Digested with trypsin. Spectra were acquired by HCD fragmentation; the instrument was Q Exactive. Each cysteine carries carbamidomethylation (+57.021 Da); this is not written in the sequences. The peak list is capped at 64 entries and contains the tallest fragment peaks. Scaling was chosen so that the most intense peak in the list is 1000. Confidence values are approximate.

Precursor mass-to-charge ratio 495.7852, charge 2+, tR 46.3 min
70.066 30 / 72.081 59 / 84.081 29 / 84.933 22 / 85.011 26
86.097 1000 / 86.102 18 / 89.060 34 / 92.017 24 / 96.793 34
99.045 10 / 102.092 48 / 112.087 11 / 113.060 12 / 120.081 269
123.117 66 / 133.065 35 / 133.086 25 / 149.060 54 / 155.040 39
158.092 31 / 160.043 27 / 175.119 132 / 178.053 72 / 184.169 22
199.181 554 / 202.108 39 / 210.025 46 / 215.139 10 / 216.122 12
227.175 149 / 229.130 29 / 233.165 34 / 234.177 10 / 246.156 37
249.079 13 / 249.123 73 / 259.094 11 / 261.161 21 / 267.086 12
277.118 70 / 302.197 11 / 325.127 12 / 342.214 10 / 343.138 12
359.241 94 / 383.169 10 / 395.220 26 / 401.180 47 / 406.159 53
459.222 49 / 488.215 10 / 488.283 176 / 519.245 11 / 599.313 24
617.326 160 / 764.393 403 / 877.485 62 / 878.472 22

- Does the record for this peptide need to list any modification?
  No, none to report.

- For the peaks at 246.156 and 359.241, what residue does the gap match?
  The peaks are 113.085 apart, matching leucine or isoleucine (L/I) with residue mass 113.084.

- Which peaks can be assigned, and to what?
  175.119: y1 +R
246.156: y2 +A
359.241: y3 +L
488.283: y4 +E
617.326: y5 +E
764.393: y6 +F
877.485: y7 +L
227.175: b2 +LL
158.092: y1-NH3
229.130: y2-NH3
342.214: y3-NH3
599.313: y5-H2O
199.181: a2
233.165: int LF-CO
249.123: int FE-CO
259.094: int EE
261.161: int LF
277.118: int FE
406.159: int FEE
519.245: int LFEE
86.097: immonium L/I
112.087: immonium R-NH3
120.081: immonium F

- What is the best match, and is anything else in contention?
  LLFEELAR
How sure: high

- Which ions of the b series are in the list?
  b2.

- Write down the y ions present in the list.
  y1, y2, y3, y4, y5, y6 and y7.